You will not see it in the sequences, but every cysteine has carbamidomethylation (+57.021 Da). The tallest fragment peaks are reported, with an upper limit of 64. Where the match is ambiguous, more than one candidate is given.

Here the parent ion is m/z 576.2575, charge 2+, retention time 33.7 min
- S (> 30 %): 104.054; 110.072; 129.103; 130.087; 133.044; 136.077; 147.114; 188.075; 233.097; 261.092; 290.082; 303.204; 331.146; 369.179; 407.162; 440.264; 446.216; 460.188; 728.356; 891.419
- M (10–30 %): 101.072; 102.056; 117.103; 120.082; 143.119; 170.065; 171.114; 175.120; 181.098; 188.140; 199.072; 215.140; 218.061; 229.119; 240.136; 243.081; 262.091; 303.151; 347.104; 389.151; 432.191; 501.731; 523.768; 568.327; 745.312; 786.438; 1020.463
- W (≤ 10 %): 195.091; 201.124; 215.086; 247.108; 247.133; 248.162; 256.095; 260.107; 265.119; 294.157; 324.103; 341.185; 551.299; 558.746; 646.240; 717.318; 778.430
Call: MEYCQHGVK
Conf.: confident
Mods: only the fixed ones | Elemental formula: C48H74N14O15S2 | Intensity explained: 56% | Species: Homo sapiens | Observed mass: 1150.500 Da
Ions assigned: 147.114 = y1, 303.204 = y3, 440.264 = y4, 568.327 = y5, 728.356 = y6, 891.419 = y7, 446.216 = y7++, 1020.463 = y8, 261.092 = b2, 129.103 = y1-H2O, 130.087 = y1-NH3, 551.299 = y5-NH3, 501.731 = y8-H2O++, 243.081 = b2-H2O, 233.097 = a2, 294.157 = internal-HGV, 324.103 = internal-YC, 101.072 = immonium Q, 102.056 = immonium E, 104.054 = immonium M, 110.072 = immonium H, 133.044 = immonium C(cam), 136.077 = immonium Y

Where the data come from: The sample comes from Homo sapiens. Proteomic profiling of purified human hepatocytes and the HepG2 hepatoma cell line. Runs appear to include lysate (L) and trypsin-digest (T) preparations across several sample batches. Sample details: method: Q Exactive, LC-MS/MS. MS2 fragmentation method: HCD.